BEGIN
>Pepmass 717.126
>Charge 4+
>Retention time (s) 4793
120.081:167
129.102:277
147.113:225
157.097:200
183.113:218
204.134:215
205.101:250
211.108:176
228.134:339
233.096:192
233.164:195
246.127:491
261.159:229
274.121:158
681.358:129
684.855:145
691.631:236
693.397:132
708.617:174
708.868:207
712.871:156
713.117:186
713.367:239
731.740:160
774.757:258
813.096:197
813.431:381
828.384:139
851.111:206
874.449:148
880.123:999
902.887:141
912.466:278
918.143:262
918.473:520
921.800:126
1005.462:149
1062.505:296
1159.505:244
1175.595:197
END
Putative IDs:
- LNSNDEDIHTANERRLKELIGATAGK, 90%
Backbone bonds with an ion: 9 of 25
Protein: Argininosuccinate lyase (ASL, P04424)
Protein's organism: Homo sapiens
Residues the ladder does not order: I8-A24
Ions assigned: 129.102 is y1-18; 147.113 is y1; 204.134 is y2; 211.108 is b2-17; 228.134 is b2; 693.397 is y19^3; 712.871 is p-17^4; 713.117 is p-17^4+i; 713.367 is p-17^4+2i; 731.740 is y20^3; 774.757 is y21^3; 813.096 is y22^3; 813.431 is y22^3+i; 851.111 is y23^3; 880.123 is y24^3; 918.143 is y25^3; 918.473 is y25^3+i

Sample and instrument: The specimen is from Homo sapiens. Experimental condition: method: Q Exactive, LC-MS/MS. enzyme=trypsin. Fragmentation was done with HCD.